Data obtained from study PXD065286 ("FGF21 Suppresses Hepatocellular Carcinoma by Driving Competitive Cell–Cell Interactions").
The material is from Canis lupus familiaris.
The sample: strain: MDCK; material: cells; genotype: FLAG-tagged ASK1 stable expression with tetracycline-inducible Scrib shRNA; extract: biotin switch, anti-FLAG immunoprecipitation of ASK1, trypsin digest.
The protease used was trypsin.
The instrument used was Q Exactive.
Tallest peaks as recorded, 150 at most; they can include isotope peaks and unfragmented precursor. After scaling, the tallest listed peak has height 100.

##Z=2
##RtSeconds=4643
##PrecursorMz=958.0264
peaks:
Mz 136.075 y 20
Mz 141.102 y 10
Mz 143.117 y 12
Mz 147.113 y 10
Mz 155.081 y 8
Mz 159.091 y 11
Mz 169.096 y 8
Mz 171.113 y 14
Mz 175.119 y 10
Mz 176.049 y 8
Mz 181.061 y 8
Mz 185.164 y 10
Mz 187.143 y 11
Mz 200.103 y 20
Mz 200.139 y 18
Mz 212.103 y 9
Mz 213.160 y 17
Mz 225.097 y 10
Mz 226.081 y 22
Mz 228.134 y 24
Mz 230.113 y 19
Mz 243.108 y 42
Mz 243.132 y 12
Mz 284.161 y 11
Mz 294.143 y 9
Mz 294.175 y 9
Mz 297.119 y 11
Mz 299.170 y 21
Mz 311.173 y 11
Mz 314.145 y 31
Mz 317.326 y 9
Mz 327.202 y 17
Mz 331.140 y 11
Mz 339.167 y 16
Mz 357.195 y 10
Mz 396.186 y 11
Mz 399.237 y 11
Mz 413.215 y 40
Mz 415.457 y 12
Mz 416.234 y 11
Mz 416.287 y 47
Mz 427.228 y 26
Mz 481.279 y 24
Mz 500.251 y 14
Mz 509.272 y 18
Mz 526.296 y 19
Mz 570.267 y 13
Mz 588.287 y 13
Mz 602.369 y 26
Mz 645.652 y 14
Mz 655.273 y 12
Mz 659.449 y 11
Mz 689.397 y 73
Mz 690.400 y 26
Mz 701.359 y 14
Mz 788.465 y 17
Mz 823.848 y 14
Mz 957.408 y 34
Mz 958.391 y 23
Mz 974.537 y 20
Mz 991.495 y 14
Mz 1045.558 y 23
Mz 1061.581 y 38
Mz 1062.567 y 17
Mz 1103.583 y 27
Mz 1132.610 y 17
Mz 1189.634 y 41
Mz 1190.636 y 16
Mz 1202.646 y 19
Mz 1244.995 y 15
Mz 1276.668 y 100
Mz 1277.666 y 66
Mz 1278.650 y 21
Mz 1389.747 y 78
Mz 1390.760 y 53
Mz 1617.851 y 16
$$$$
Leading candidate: VAQNILSGASWVSWGLVK (99%)
Elemental formula: C89H139N23O24; Monoisotopic mass: 1914.0363 Da; Error: +1.0 ppm; Bond coverage: 14 of 17; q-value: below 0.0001; Taxon: Canis lupus; Precursor neutral mass: 1914.038 Da; Stretches of unproven order: V1-A2, G15-V17
Identified fragments:
y(1) 147.113
y(4) 416.287
y(5) 602.369
y(6) 689.397
y(7) 788.465
y(8) 974.537
y(9) 1061.581
y(10) 1132.610
y(11) 1189.634
y(12) 1276.668
y(13) 1389.747
b(2) 171.113
b(3) 299.170
b(4) 413.215
b(5) 526.296
b(4)-NH3 396.186
b(5)-NH3 509.272
a(2) 143.117
LV-CO internal 185.164
AQ internal 200.103
NI-CO internal 200.139
LV internal 213.160
NI internal 228.134
QN internal 243.108
AQN internal 314.145
SWG internal 331.140
WGL internal 357.195
AQNI internal 427.228
immonium W 159.091
y(6) 13C 690.400
y(11) 13C 1190.636
y(12) 13C 1277.666
y(13) 13C 1390.760